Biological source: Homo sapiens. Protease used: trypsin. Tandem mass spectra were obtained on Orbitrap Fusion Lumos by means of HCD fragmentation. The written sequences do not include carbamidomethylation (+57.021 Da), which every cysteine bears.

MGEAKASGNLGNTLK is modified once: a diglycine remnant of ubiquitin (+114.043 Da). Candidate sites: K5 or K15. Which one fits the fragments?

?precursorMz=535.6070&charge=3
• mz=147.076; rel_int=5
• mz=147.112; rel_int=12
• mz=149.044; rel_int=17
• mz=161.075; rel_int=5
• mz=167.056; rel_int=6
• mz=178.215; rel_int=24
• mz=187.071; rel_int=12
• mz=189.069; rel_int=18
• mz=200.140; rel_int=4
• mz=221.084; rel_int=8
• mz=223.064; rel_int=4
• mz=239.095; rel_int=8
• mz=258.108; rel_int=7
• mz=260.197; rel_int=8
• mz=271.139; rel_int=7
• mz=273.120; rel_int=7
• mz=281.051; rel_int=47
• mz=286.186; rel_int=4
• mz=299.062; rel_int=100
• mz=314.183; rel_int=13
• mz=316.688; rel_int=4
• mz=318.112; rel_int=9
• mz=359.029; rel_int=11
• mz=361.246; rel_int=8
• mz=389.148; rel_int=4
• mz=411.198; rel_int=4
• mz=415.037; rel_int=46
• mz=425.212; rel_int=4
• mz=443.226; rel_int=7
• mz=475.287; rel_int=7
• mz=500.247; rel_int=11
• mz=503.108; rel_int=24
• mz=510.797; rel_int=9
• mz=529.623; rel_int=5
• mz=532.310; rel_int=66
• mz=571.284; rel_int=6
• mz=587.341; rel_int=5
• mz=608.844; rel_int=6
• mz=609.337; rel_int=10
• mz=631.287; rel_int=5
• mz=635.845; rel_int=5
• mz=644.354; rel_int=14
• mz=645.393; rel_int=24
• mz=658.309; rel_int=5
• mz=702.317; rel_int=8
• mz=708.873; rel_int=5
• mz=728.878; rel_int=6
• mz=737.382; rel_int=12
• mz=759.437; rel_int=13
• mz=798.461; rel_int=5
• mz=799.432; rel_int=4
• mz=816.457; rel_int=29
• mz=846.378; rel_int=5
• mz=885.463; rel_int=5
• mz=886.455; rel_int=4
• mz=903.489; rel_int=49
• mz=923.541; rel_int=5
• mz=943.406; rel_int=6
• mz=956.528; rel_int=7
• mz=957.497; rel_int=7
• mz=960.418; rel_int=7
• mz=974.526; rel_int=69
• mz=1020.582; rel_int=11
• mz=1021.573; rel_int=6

y5 at 532.310, y9 at 903.489 and y10 at 974.526 can be matched with the modification on K5, but not with it on K15. Answer: K5 (MGEAK[GG]ASGNLGNTLK).

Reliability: 0.99
Peak labels:
| m/z | ion |
|---|---|
| 147.112 | y1 |
| 161.075 | a2 |
| 187.071 | GE internal |
| 189.069 | b2 |
| 258.108 | GEA internal |
| 260.197 | y2 |
| 273.120 | GNT internal |
| 286.186 | AK[GG]-CO internal |
| 314.183 | AK[GG] internal |
| 318.112 | b3 |
| 361.246 | y3 |
| 389.148 | b4 |
| 425.212 | EAK[GG]-H2O internal |
| 443.226 | EAK[GG] internal |
| 475.287 | y4 |
| 500.247 | GEAK[GG] internal |
| 532.310 | y5 |
| 631.287 | b5 |
| 635.845 | y12-NH3^2 |
| 644.354 | y12^2 |
| 645.393 | y6 |
| 702.317 | b6 |
| 708.873 | y13^2 |
| 728.878 | y14-NH3^2 |
| 737.382 | y14^2 |
| 759.437 | y7 |
| 799.432 | y8-NH3 |
| 816.457 | y8 |
| 846.378 | b8 |
| 886.455 | y9-NH3 |
| 903.489 | y9 |
| 957.497 | y10-NH3 |
| 960.418 | b9 |
| 974.526 | y10 |